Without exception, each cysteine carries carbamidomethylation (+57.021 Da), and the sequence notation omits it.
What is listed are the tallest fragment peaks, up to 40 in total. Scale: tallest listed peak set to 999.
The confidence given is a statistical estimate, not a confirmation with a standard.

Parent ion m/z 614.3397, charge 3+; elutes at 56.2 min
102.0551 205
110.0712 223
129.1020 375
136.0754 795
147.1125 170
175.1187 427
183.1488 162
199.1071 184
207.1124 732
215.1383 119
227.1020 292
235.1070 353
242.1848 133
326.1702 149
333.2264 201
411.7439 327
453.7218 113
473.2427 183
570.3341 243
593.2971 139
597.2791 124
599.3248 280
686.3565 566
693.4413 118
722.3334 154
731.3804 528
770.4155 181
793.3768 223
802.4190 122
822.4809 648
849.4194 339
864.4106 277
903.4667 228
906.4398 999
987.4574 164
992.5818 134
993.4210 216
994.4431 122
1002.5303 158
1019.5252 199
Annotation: 175.1187: y(1), 599.3248: y(5), 686.3565: y(6), 849.4194: y(7), 906.4398: y(8), 453.7218: y(8)++, 1019.5252: y(9), 693.4413: b(6), 822.4809: b(7), 411.7439: b(7)++, 992.5818: b(9), 199.1071: PT internal, 102.0551: imm E, 110.0712: imm H, 136.0754: imm Y
Best candidate: KRPTPLEIGYSSSHLR, 0.90
Error: +0.9 ppm
Intensity explained: 49%
Bonds covered: 7 of 15
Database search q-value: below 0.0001

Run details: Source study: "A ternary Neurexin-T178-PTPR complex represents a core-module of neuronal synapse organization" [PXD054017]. Species in the dataset: Mus musculus and Rattus norvegicus. Multi-epitope affinity purifications with many antibodies against synaptic proteins, using solubilized mouse brain membranes, were analysed by label-free MS to map trans-synaptic protein networks; IgG and target-knockout APs serve as negative controls. Knockdown of the tetraspanin T178B in cultured neurons tested its role in the Neurexin-T178-PTPR core module. Recorded for this sample: material: brain membrane fraction; treatment: none (input membranes); method: Q Exactive HF-X, HCD top25. Proteins were subjected to digestion with trypsin. Fragmented by HCD.